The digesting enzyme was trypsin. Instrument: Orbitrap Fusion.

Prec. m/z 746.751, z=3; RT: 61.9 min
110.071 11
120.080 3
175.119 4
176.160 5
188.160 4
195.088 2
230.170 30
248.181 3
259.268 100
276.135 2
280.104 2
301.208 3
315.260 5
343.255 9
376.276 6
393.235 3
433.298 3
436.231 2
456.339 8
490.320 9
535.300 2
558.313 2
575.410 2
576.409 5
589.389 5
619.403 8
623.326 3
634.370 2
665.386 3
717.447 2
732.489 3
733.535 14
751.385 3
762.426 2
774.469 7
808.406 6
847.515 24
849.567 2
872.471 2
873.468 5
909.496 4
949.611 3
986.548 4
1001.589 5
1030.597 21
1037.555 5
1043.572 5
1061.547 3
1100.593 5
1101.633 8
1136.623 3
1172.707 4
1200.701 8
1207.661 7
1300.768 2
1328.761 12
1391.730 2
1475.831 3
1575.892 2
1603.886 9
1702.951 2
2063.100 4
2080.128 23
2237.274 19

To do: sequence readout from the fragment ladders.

The 3+ precursor ion, m/z 746.751, has neutral mass 2237.231 Da.

y fragments, read from the C-terminus, starting with one water and one proton (19.018):
y1 376.276: +357.258 = K(+229.16)
y2 433.298: +57.022 = G
y3 490.320: +57.022 = G
y4 589.389: +99.069 = V
y(n) 717.447: +128.058 = a gap consistent with Q, or A + G
y(n) 774.469: +57.022 = G
y(n) 986.548: +212.079 = a gap consistent with D + P
y(n) 1043.572: +57.024 = G
y(n) 1100.593: +57.021 = G
y(n) 1391.730: +291.137 = a gap consistent with Q + Y
Interval from the last y ion to the full peptide (MH+): 846.51 = an unassigned stretch

For the b series, read from the N-terminus and start from a proton (1.007):
b1 343.255: +342.248 = L/I with the terminal +229.16
b2 456.339: +113.084 = L/I
b3 619.403: +163.064 = Y
b4 732.489: +113.086 = L/I
b5 847.515: +115.026 = D
b7 1001.589: +154.074 = a gap consistent with G + P

Across the two ladders, b 1001.589 to the complement of y 1100.593: 137.06 = H

Sequence with mass gaps: (+229.16)-LLYLD[gap 154.074]HGG[gap 212.079]G[gap 128.058]VGGK(+229.16). Each L may be isoleucine.

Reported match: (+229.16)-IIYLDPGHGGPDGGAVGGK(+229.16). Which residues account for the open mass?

PG weighs 154.074, for the gap of 154.074.
PD weighs 212.080, for the gap of 212.079.
GA weighs 128.059, for the gap of 128.058.
The whole peptide comes to 2237.221 Da, against 2237.231 measured.

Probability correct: 0.99
Labelled peaks: 110.07 immonium H | 230.17 tag ion | 315.26 a1 | 343.26 b1 | 376.28 y1 | 433.30 y2 | 456.34 b2 | 490.32 y3 | 589.39 y4 | 619.40 b3 | 717.45 y6 | 732.49 b4 | 774.47 y7 | 847.52 b5 | 872.47 y8-NH3 | 986.55 y9 | 1001.59 b7 | 1043.57 y10 | 1100.59 y11 | 1391.73 y14
Further peaks fit a co-eluting peptide: (+229.16)-YTEQGPVGLLTDK(+229.16)K(+229.16) (3+), giving 623.33 b3 | 733.54 y2 | 751.39 b4 | 808.41 b5 | 949.61 y4 | 1061.55 b8